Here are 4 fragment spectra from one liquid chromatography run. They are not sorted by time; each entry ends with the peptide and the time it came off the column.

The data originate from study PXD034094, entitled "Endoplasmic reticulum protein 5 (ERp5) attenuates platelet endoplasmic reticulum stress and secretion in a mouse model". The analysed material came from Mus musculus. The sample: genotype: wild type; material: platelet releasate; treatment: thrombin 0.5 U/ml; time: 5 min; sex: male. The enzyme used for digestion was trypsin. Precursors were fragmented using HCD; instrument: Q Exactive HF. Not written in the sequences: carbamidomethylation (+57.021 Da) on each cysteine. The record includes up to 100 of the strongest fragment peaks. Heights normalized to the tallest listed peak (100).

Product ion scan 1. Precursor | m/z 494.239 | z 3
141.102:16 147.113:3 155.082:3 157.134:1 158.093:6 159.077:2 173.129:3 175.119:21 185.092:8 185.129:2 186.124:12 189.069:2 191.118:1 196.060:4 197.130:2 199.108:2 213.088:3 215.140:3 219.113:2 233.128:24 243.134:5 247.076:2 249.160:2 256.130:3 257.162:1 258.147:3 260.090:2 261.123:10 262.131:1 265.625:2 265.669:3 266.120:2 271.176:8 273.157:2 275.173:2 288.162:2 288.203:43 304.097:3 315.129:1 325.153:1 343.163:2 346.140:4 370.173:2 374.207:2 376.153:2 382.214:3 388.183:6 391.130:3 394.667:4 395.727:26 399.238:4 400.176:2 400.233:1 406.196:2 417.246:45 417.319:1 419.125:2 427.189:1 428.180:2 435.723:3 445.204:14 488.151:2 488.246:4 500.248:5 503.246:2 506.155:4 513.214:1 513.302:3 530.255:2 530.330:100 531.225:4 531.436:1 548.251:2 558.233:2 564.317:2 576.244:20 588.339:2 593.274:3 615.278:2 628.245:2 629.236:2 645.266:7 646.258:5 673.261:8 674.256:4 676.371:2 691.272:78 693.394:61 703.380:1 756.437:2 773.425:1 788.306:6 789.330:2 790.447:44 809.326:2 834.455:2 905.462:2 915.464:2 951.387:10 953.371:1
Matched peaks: y1-NH3 (158.093); y1 (175.119); internal-DP-CO (185.092); b2 (186.124); internal-GM (189.069); internal-DP (213.088); internal-IE-CO (215.140); internal-PY-CO (233.128); internal-IE (243.134); internal-MD (247.076); b3-NH3 (256.130); internal-SDG (260.090); internal-PY (261.123); y4(2+) (265.669); y2-NH3 (271.176); b3 (273.157); y2 (288.203); internal-DGM (304.097); b7(2+) (346.140); b4-H2O (370.173); internal-PYI (374.207); internal-DPY (376.153); b4 (388.183); internal-SDGM (391.130); b8(2+) (394.667); y6(2+) (395.727); y3-H2O (399.238); internal-YIE (406.196); y3 (417.246); internal-DGMD (419.125); b5-H2O (427.189); b5-NH3 (428.180); b5 (445.204); internal-PYIE (503.246); y4-NH3 (513.302); y4 (530.330); a6 (548.251); b6-H2O (558.233); b6 (576.244); b7-H2O (673.261); y5-NH3 (676.371); b7 (691.272); y5 (693.394); y6-NH3 (773.425); y6 (790.447); b9 (951.387)
Interpretation: GKSDGMDPYIELR (prob. 99%)
RT: 47.2 min

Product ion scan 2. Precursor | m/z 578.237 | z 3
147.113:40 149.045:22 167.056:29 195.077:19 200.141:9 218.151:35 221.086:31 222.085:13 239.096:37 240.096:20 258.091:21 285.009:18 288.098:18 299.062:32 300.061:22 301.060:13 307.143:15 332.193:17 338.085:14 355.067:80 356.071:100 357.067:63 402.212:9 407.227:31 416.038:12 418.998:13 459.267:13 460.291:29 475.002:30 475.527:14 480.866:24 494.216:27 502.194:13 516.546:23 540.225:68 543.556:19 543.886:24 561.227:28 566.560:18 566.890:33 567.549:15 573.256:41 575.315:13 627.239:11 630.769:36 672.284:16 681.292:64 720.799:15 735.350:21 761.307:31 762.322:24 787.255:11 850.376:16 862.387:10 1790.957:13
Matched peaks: y1 (147.113); b2-NH3 (195.077); y2-H2O (200.141); y2 (218.151); y3 (332.193); y4 (460.291); y8(2+) (494.216); y14(3+) (540.225); y10(2+) (573.256); y5 (575.315); y11(2+) (630.769); y12-H2O(2+) (672.284); y12(2+) (681.292); y6 (735.350); y13(2+) (761.307); y7 (850.376)
Interpretation: NPCTDGTHDCN(+0.98)KNAK (prob. 98%)
RT: 13.8 min

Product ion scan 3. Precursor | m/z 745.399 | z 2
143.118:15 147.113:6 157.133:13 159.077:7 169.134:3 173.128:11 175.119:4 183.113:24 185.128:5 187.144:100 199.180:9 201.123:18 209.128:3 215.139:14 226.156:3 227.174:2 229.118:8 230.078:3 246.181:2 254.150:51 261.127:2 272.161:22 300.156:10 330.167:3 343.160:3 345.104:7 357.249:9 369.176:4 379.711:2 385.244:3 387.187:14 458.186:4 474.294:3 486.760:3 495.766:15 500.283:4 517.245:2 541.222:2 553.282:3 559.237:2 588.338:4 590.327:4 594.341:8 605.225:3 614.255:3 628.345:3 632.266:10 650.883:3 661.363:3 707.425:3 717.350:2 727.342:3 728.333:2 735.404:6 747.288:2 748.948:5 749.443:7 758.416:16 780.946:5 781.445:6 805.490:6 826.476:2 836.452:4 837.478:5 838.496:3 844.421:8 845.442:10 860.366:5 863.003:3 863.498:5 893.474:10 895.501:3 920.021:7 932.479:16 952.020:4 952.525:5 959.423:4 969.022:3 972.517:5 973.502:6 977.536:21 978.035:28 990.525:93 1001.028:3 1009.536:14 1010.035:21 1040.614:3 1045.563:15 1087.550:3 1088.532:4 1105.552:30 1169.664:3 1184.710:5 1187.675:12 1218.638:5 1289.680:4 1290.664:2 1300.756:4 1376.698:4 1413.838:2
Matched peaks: y1 (147.113); a2 (173.128); b2-H2O (183.113); b2 (201.123); y2 (246.181); b3-H2O (254.150); b3 (272.161); internal-AID (300.156); internal-NDL (343.160); a4 (357.249); b4 (385.244); internal-SAID (387.187); y4 (474.294); y9-H2O(2+) (486.760); y9(2+) (495.766); y10(2+) (553.282); y5 (588.338); internal-PGTFND (632.266); y6 (735.404); y7 (836.452); y8 (893.474); y9-H2O (972.517); y9-NH3 (973.502); y9 (990.525); y10-H2O (1087.550); y10-NH3 (1088.532); y10 (1105.552); y11 (1218.638); y12 (1289.680); y13 (1376.698)
Interpretation: ISAIDPGTFNDLVK (prob. 99%)
RT: 61.6 min

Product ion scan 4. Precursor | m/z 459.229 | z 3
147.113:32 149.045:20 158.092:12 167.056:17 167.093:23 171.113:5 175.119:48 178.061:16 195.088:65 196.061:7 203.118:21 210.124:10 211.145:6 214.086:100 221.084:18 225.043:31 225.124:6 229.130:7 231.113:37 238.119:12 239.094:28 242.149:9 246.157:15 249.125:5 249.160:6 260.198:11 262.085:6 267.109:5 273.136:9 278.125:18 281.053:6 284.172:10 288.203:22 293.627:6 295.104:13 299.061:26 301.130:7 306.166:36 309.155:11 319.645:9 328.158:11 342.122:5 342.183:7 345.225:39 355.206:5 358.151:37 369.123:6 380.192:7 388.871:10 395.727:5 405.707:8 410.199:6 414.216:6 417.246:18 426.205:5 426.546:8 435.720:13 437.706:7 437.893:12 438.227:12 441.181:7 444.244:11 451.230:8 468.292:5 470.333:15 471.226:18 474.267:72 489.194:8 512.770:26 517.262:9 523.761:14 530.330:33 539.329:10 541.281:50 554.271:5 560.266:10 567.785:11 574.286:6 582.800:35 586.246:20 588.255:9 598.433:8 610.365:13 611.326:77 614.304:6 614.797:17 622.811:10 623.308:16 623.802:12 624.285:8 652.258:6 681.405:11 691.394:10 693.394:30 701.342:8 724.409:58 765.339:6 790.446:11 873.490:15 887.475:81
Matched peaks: y1-NH3 (158.092); y1 (175.119); y2-NH3 (229.130); b2-CH4SO (231.113); y2 (246.157); y5(2+) (306.166); internal-M(+15.99)GH (342.122); y8(3+) (342.183); y3 (345.225); internal-GHY (358.151); internal-LHE (380.192); y10(3+) (410.199); internal-HYL (414.216); parent-CH4SO(3+) (437.893); parent-CH4SO(3+) M+1 (438.227); y7(2+) (444.244); y4 (474.267); b4 (489.194); y8(2+) (512.770); y9(2+) (541.281); y10-CH4SO(2+) (582.800); b5-CH4SO (588.255); y5 (611.326); y10(2+) (614.797); b5 (652.258); b6-CH4SO (701.342); y6 (724.409); b6 (765.339); y7 (887.475)
Interpretation: FM(+15.99)GHYLHEVAR (prob. 90%)
RT: 41.2 min